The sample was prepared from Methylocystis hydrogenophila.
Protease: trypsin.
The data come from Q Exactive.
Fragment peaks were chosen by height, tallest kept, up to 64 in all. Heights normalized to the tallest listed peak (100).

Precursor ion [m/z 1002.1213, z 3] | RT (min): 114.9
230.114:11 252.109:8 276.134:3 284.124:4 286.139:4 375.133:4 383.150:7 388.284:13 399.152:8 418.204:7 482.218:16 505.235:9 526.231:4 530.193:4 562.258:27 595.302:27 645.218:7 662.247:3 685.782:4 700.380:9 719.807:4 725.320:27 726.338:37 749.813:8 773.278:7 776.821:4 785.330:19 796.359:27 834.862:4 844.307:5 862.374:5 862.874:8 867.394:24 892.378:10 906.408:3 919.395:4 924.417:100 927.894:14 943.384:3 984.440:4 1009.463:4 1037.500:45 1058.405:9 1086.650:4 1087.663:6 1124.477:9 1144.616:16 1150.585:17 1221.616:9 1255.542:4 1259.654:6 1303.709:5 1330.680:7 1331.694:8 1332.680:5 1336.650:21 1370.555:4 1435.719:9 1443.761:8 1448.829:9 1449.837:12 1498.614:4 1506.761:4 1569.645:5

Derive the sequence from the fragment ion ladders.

Precursor m/z = 1002.1213, charge = 3+, neutral mass = 3003.342 Da.

y ladder, starting at 19.018 for water plus a proton, read from the C-terminus:
y? 418.204: +399.186 = a stretch of undetermined residues
y? 505.235: +87.031 = S
y? 562.258: +57.023 = G
y? 725.320: +163.062 = Y
y? 796.359: +71.039 = A
y? 867.394: +71.035 = A
y? 924.417: +57.023 = G
y? 1037.500: +113.083 = L/I
y? 1150.585: +113.085 = L/I
y? 1221.616: +71.031 = A
y? 1336.650: +115.034 = D
y? 1435.719: +99.069 = V
y? 1506.761: +71.042 = A
End of the y ladder to MH+: 1497.59 = a stretch of undetermined residues

Take a proton (1.007) as the start and read the b series from the N-terminus:
b2 252.109: +251.102 = maybe H + N; order not shown
b3 383.150: +131.041 = M
b4 482.218: +99.068 = V
b5 595.302: +113.084 = L/I
b6 726.338: +131.036 = M
b? 1009.463: +283.125 = maybe P + W; order not shown
b? 1124.477: +115.014 = D
b? 1370.555: +246.078 = maybe D + M; order not shown
b? 1498.614: +128.059 = Q
b? 1569.645: +71.031 = A

Result: [251.102 Da]MVLM[283.125 Da]D[246.078 Da]QAVDALLGAAYGS[399.186 Da], incomplete where a mass is shown. Any L could be I.

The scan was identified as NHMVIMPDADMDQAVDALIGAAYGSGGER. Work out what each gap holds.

- NH: calculated 251.102, observed 251.102
- PDA: calculated 283.117, observed 283.125
- MD: calculated 246.067, observed 246.078
- GGER: calculated 399.187, observed 399.186
The whole peptide comes to 3003.352 Da, against 3003.342 measured.

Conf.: 99%
Interpreted peaks: y4 at 418.20 | y5 at 505.24 | y6 at 562.26 | y7 at 725.32 | y8 at 796.36 | y9 at 867.39 | y10 at 924.42 | y11 at 1037.50 | y12 at 1150.59 | y13 at 1221.62 | y14 at 1336.65 | y15 at 1435.72 | y16 at 1506.76 | b2 at 252.11 | b3 at 383.15 | b4 at 482.22 | b5 at 595.30 | b6 at 726.34 | b9 at 1009.46 | b10 at 1124.48 | b12 at 1370.56 | b12++ at 685.78 | b13 at 1498.61 | b13++ at 749.81 | b14 at 1569.65 | b14++ at 785.33 | b15++ at 834.86 | b16++ at 892.38 | b17++ at 927.89 | b18++ at 984.44 | y10-H2O at 906.41 | b14-NH3++ at 776.82 | internal PDA at 284.12 | internal AVD at 286.14 | internal MDQ at 375.13 | internal PDAD at 399.15 | internal PDADM at 530.19 | internal PDADMD at 645.22